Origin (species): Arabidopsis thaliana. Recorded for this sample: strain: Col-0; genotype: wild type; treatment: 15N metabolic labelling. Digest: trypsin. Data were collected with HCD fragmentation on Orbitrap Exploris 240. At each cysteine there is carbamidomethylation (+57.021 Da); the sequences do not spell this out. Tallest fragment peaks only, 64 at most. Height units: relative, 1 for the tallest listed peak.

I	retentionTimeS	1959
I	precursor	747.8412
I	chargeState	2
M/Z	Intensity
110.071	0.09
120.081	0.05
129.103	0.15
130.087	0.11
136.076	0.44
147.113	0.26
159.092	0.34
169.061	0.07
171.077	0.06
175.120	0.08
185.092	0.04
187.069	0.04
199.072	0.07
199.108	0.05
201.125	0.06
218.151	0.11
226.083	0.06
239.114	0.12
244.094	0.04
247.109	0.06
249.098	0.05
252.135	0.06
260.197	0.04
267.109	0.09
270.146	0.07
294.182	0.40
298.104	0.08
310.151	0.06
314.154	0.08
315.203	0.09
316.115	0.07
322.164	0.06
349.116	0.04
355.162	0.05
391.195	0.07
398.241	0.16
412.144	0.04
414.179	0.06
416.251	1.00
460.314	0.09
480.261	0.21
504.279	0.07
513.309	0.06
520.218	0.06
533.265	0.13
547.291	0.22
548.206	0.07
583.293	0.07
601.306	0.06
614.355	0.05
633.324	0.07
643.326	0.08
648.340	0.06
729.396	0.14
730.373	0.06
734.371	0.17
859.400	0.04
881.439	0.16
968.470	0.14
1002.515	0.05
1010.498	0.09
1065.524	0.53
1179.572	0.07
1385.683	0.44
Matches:
1. EGENPSFTELSER: 99%
PTMs: none
Molecular formula: C62H95N17O26
Backbone bonds with an ion: 10 of 12
Observed mass: 1493.668 Da
Order not shown by the fragments: E1-G2, S11-E12
Interpreted peaks:
120.081,imm(F)
169.061,b2-H2O+
175.120,y1+
187.069,b2+
298.104,b3-H2O+
316.115,b3+
391.195,y3+
412.144,b4-H2O+
504.279,y4+
533.265,y9++
633.324,y5+
734.371,y6+
881.439,y7+
968.470,y8+
1065.524,y9+
1179.572,y10+